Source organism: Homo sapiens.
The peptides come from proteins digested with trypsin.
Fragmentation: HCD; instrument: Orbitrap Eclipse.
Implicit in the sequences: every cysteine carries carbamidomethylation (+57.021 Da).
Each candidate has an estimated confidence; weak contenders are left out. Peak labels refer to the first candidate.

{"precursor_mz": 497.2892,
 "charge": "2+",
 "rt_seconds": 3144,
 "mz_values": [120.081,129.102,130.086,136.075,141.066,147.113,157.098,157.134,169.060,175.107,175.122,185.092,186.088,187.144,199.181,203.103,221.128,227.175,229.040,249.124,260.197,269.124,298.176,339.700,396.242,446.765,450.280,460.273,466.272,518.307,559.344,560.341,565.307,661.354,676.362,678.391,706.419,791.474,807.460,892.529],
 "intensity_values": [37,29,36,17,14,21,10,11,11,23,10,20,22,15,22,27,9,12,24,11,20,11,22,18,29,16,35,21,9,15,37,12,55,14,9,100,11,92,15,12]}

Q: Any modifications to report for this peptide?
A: Negative.

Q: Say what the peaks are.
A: y(5) = 678.391, y(6) = 791.474, y(4) = 565.307, imm. F = 120.081, y(3) = 450.280, y(6)²⁺ = 396.242, b(2) = 203.103, a(2) = 175.107, internal LL-CO = 199.181, b(3)-H2O = 298.176, b(2)-H2O = 185.092, y(5)²⁺ = 339.700, y(7)²⁺ = 446.765, y(7) = 892.529, internal LL = 227.175, y(1) = 175.122

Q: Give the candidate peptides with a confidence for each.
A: TTLLDKFR [99%]

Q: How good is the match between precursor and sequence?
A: Since the calculated m/z is 497.2900, the error works out to -1.6 ppm.

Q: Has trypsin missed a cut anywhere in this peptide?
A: 1 (after K6).

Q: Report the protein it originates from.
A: Translation initiation factor IF-2, mitochondrial (MTIF2, P46199), residues 194 to 201.

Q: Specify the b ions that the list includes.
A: b2.